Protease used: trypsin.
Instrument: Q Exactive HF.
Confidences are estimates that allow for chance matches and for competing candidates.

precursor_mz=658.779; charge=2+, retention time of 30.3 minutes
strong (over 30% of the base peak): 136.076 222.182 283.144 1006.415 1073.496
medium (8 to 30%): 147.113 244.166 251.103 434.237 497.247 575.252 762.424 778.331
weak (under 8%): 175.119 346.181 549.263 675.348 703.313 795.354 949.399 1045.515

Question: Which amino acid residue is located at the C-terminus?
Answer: Residue: arginine (R).

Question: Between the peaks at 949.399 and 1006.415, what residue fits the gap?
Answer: Peak-to-peak difference 57.016; matches glycine (G), residue mass 57.021.

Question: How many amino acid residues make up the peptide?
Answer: The peptide has 12 residues.

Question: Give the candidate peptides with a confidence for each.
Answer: YFGGNNDDTASR, firm

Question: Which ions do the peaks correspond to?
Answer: 136.076: imm Y, 175.119: y1, 283.144: a2, 434.237: y4, 549.263: y5, 778.331: y7, 949.399: y9, 1006.415: y10

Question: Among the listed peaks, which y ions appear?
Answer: y1, y4, y5, y7, y9 and y10.

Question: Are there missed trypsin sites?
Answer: Count: 0.

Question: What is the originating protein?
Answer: Zinc-binding alcohol dehydrogenase domain-containing protein 2 (KK1_020583, A0A151UAK0), residues 340 to 351.

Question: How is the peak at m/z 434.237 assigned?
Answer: The ion at m/z 434.237 is y4, corresponding to the last 4 residues (TASR), charge 1+.